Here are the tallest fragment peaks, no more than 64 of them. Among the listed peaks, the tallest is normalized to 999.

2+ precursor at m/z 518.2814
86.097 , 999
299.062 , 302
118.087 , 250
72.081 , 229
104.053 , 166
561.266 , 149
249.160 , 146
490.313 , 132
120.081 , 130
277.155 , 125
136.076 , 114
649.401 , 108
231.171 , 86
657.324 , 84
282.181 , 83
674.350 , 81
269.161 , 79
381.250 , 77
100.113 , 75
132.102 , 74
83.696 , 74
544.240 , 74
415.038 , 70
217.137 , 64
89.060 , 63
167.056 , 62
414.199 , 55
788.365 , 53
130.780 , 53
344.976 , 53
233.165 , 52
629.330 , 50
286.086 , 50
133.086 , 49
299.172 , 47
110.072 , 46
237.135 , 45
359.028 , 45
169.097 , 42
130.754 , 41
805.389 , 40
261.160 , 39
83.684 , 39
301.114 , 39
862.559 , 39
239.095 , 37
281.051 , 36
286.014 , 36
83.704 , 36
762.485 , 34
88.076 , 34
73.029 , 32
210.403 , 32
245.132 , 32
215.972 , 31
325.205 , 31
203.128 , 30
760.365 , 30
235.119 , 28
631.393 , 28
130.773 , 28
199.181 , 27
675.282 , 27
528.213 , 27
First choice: FLDNAIMIV
Conf.: 99%
Mods: none
Error: +1.2 ppm
Share of listed intensity explained: 50%
Bonds covered: 5 of 8
Organism: Homo sapiens
Residues the ladder does not order: F1-L2, D3-A5
Labelled peaks:
86.097 , 999 imm. L/I
299.062 , 302 ?
118.087 , 250 y1
72.081 , 229 imm. V
104.053 , 166 imm. M
561.266 , 149 b5
249.160 , 146 ?
490.313 , 132 ?
120.081 , 130 imm. F
277.155 , 125 ?
136.076 , 114 ?
649.401 , 108 ?
231.171 , 86 y2
657.324 , 84 b6-NH3
282.181 , 83 ?
674.350 , 81 b6
269.161 , 79 ?
381.250 , 77 ?
100.113 , 75 ?
132.102 , 74 ?
83.696 , 74 ?
544.240 , 74 b5-NH3
415.038 , 70 ?
217.137 , 64 internal IM-CO
89.060 , 63 ?
167.056 , 62 ?
414.199 , 55 internal LDNA
788.365 , 53 b7-NH3
130.780 , 53 ?
344.976 , 53 ?
233.165 , 52 a2
629.330 , 50 ?
286.086 , 50 ?
133.086 , 49 ?
299.172 , 47 internal NAI
110.072 , 46 ?
237.135 , 45 ?
359.028 , 45 ?
169.097 , 42 ?
130.754 , 41 ?
805.389 , 40 b7
261.160 , 39 b2
83.684 , 39 ?
301.114 , 39 internal DNA
862.559 , 39 ?
239.095 , 37 ?
281.051 , 36 ?
286.014 , 36 ?
83.704 , 36 ?
762.485 , 34 ?
88.076 , 34 ?
73.029 , 32 ?
210.403 , 32 ?
245.132 , 32 internal IM
215.972 , 31 ?
325.205 , 31 ?
203.128 , 30 ?
760.365 , 30 ?
235.119 , 28 ?
631.393 , 28 ?
130.773 , 28 ?
199.181 , 27 ?
675.282 , 27 ?
528.213 , 27 ?

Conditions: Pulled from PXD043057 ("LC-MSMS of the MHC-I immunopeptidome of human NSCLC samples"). Material from Homo sapiens was analysed. Sample details: material: lung tumor tissue; clinical group: non-small cell lung carcinoma; extract: MHC class I immunoprecipitation (W6/32), eluted peptides. The peptides under study were measured in the absence of a protease digestion step. The mass spectrometer used for acquisition was orbitrap.